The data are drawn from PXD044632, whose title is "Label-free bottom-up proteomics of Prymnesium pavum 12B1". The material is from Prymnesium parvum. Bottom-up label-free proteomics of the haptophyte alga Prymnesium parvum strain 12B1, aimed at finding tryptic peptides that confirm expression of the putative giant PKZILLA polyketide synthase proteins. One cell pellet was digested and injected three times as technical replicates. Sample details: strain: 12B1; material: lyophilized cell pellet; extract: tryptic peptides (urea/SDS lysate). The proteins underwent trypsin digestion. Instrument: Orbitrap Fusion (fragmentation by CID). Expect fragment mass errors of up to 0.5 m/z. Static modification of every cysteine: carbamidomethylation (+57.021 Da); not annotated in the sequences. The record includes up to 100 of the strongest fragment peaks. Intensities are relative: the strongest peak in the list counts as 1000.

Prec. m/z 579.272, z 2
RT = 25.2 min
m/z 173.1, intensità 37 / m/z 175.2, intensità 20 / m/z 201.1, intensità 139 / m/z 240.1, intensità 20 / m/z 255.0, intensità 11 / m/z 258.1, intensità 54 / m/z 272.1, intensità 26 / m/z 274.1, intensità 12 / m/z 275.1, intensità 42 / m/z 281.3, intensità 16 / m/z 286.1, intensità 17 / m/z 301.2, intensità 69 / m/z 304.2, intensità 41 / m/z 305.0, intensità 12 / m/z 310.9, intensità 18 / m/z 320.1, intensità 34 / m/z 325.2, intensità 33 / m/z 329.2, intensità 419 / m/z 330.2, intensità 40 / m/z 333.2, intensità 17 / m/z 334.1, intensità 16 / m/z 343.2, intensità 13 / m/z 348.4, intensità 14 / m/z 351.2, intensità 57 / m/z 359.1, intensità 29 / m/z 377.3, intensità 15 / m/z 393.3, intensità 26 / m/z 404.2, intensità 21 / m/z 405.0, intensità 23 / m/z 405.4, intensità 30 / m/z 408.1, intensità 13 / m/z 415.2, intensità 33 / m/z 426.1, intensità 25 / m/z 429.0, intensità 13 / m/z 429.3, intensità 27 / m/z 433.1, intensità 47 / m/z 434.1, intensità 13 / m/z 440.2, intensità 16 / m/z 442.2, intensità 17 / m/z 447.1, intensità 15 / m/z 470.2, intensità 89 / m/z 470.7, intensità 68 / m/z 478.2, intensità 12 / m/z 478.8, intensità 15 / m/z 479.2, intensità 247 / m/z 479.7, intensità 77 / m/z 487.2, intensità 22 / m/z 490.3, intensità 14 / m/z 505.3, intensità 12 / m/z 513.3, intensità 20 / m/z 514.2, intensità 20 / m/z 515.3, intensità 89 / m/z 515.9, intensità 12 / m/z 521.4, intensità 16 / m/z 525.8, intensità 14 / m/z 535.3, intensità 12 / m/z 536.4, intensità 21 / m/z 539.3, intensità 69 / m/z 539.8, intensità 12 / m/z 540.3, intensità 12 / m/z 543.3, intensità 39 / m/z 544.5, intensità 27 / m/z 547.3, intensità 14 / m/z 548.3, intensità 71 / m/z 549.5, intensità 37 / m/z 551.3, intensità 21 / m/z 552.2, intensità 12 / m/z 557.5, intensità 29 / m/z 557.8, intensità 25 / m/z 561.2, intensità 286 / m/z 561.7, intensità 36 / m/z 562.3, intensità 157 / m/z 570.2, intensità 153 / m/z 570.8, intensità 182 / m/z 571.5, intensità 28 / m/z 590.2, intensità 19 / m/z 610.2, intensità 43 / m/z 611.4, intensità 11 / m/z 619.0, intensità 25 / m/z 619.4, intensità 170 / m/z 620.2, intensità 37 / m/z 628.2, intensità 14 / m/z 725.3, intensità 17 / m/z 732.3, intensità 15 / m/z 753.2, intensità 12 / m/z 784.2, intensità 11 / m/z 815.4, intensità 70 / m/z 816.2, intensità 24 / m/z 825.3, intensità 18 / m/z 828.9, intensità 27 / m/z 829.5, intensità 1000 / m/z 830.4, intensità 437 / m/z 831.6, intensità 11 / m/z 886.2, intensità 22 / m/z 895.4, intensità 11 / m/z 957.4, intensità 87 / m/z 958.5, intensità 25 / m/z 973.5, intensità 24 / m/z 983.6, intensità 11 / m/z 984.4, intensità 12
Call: AEQPIADEER, almost certain
PTMs: none
Monoisotopic mass: 1156.5360 Da
Explained intensity: 57%
Cleavages seen: 7 of 9
Protein's organism: Prymnesium parvum
Measured neutral mass: 1156.529 Da
Order taken from the database: A1-E2, E9-R10
Peak assignments: a(2)+ (173.1), b(2)+ (201.1), a(3)+ (301.2), y(2)+ (304.2), b(3)+ (329.2), b(4)+ (426.1), y(3)+ (433.1), y(3)+ 13C (434.1), y(8)-H2O++ (470.2), y(8)++ (479.2), b(5)+ (539.3), y(4)+ (548.3), precursor-H2O++ (570.2), b(6)+ (610.2), b(6)+ 13C (611.4), y(5)+ (619.4), y(5)+ 13C (620.2), y(7)+ (829.5), y(7)+ 13C (830.4), y(8)+ (957.4), y(8)+ 13C (958.5)